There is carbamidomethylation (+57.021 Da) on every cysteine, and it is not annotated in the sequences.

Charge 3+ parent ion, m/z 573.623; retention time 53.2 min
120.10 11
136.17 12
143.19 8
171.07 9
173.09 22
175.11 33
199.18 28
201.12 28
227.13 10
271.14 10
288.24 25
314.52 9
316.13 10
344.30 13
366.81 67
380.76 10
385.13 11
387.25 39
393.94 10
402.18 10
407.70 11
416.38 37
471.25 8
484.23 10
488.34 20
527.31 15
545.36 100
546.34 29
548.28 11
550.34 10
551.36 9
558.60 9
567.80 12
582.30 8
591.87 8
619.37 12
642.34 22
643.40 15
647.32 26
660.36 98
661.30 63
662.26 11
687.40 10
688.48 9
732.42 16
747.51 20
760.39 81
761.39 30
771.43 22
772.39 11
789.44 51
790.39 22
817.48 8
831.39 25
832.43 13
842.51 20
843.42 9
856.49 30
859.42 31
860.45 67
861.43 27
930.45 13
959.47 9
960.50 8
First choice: VSCHYLVAEDGTVLR - near certain, 99%
Elemental formula: C74H119N21O24S; Share of listed intensity explained: 55%; Neutral mass: 1717.847 Da; Residues whose order the peaks leave open: V1-H4
Fragment annotation:
mz,ion
545.36,y5
660.36,y6
760.39,b6
860.45,y8
789.44,y7
387.25,y3
175.11,y1
859.42,b7
761.39,b6 13C
546.34,y5 13C
861.43,y8 13C
647.32,b5
288.24,y2
790.39,y7 13C
642.34,y6-H2O
488.34,y4
732.42,a6
527.31,y5-H2O
930.45,b8
567.80,precursor-H2O+++
136.17,Imm-Y
380.76,b6++
484.23,b4
959.47,y9

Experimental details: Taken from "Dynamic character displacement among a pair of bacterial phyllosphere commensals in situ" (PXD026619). The study covers Rhizobium sp. Leaf68 and Sphingomonas sp. Leaf257. Digestion of the proteins employed trypsin. Acquired on Orbitrap Fusion with HCD. Fragments were measured at unit resolution, so match them within 0.5 m/z.